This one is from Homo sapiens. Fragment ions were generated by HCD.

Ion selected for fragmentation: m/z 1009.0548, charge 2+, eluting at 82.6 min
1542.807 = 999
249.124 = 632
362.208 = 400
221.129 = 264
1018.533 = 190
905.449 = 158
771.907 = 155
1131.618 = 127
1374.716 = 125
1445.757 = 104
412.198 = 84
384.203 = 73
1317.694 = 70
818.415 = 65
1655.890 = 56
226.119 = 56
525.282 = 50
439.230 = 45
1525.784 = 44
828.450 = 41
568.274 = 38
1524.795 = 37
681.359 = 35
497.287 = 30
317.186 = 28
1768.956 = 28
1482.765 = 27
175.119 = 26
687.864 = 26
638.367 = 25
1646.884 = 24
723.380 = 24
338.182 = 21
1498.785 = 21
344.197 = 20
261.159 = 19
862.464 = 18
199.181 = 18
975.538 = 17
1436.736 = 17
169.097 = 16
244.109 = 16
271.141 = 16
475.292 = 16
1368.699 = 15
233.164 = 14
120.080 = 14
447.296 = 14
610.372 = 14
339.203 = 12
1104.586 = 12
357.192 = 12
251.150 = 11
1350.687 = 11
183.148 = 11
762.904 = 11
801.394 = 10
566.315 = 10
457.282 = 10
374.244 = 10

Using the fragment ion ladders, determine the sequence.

Since the precursor at m/z 1009.0548 has charge 2+, its neutral mass is 2016.095 Da.

Here is the y series, read from the C-terminus and starting from water plus a proton (19.018):
y1 175.119: +156.101 = R
y2 338.182: +163.063 = Y
y3 439.230: +101.048 = T
y4 568.274: +129.044 = E
y5 681.359: +113.085 = L/I
y6 818.415: +137.056 = H
y7 905.449: +87.034 = S
y8 1018.533: +113.084 = L/I
y9 1131.618: +113.085 = L/I
y10 1317.694: +186.076 = W
y11 1374.716: +57.022 = G
y12 1445.757: +71.041 = A
y13 1542.807: +97.050 = P
y14 1655.890: +113.083 = L/I
Step from the last y ion to MH+: 361.21 = a stretch that the mass alone does not identify

b series (read from the N-terminus; start 1.007, a proton):
b2 249.124: +248.117 = a gap (could be F + T, in either order)
b3 362.208: +113.084 = L/I
b4 475.292: +113.084 = L/I

Putting the steps together: [248.117]LLPAGWLLSHLETYR. This is not a full sequence. Each L may be isoleucine.

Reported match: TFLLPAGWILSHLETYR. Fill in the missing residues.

248.117 Da is TF, whose residues add up to 248.116.
Whole peptide: calculated 2016.083 Da, measured 2016.095.

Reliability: 99%
Assignments:
imm(F): 120.080
internal PA: 169.097
y1: 175.119
a2: 221.129
internal PAG: 226.119
internal FL-CO: 233.164
internal GW: 244.109
b2: 249.124
internal HL: 251.150
internal FL: 261.159
y2: 338.182
internal LPAG: 339.203
b3-H2O: 344.197
internal GWI: 357.192
b3: 362.208
internal FLL: 374.244
internal PAGW: 412.198
y3: 439.230
a4: 447.296
b4-H2O: 457.282
b4: 475.292
internal PAGWI: 525.282
y9++: 566.315
y4: 568.274
internal PAGWIL: 638.367
y5: 681.359
y11++: 687.864
y12++: 723.380
y13-H2O++: 762.904
y13++: 771.907
y6-NH3: 801.394
y6: 818.415
y14++: 828.450
y7: 905.449
y8: 1018.533
y9: 1131.618
y10: 1317.694
y11: 1374.716
y12: 1445.757
y13-H2O: 1524.795
y13-NH3: 1525.784
y13: 1542.807
y14: 1655.890